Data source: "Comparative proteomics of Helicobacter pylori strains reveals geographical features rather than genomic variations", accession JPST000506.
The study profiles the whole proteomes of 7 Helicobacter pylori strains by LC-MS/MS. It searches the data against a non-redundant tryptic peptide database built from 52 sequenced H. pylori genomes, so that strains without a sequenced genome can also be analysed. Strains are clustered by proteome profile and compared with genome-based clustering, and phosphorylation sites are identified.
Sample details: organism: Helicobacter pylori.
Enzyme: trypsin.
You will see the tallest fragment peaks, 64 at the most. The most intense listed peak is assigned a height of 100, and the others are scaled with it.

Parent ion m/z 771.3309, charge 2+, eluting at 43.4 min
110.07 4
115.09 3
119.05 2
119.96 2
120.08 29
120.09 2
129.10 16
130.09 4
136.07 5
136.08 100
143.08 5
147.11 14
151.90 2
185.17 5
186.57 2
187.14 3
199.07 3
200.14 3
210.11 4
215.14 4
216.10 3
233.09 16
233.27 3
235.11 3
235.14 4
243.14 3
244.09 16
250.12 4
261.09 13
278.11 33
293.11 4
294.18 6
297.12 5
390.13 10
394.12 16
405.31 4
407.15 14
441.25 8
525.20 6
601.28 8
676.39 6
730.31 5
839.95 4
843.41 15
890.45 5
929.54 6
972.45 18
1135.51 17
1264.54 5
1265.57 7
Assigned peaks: 147.11 (y1), 294.18 (y2), 441.25 (y3), 601.28 (y4), 730.31 (y5), 843.41 (y6), 972.45 (y7), 1135.51 (y8), 1264.54 (y9), 278.11 (b2), 407.15 (b3), 129.10 (y1-H2O), 130.09 (y1-NH3), 261.09 (b2-NH3), 390.13 (b3-NH3), 250.12 (a2), 215.14 (internal-EL-CO), 216.10 (internal-NE-CO), 243.14 (internal-EL), 244.09 (internal-NE), 293.11 (internal-EY), 120.08 (Imm-F), 136.08 (Imm-Y)
Candidate sequences:
* YNEYELEC(+57.02)FFK - very likely
Modifications: carbamidomethylation on C8
Molecular formula: C72H96N14O22S
Matched intensity: 73%
Backbone bonds with an ion: 9 of 10
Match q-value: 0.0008
Observed mass: 1540.647 Da